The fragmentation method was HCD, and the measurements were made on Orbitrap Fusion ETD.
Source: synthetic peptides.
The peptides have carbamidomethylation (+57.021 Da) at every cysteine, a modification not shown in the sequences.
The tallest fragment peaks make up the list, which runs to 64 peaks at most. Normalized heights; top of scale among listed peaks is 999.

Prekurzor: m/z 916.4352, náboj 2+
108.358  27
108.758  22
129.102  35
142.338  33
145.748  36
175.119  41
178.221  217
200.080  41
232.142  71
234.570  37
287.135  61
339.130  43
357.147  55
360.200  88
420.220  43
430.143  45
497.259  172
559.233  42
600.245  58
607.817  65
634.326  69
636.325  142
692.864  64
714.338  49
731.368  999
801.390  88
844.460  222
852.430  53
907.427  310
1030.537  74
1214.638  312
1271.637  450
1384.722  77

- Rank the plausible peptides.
  ETGCLGPSWLPHHQGR [99%]

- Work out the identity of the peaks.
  {"175.119": "y1", "232.142": "y2", "360.200": "y3", "430.143": "b4-H2O", "497.259": "y4", "600.245": "b6-H2O", "607.817": "y10++", "634.326": "y5", "636.325": "y11++", "692.864": "y12++", "714.338": "y6-NH3", "731.368": "y6", "801.390": "y14++", "844.460": "y7", "907.427": "precursor-H2O++", "1030.537": "y8", "1214.638": "y10", "1271.637": "y11", "1384.722": "y12"}

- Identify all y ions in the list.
  y1, y2, y3, y4, y5, y6, y7, y8, y10, y11, y12 and y14.

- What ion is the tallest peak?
  m/z 731.368 represents y6, namely the last 6 residues (PHHQGR), charge 1+.

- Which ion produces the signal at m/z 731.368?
  m/z 731.368 is labelled y6, which refers to the last 6 residues (PHHQGR), charge 1+.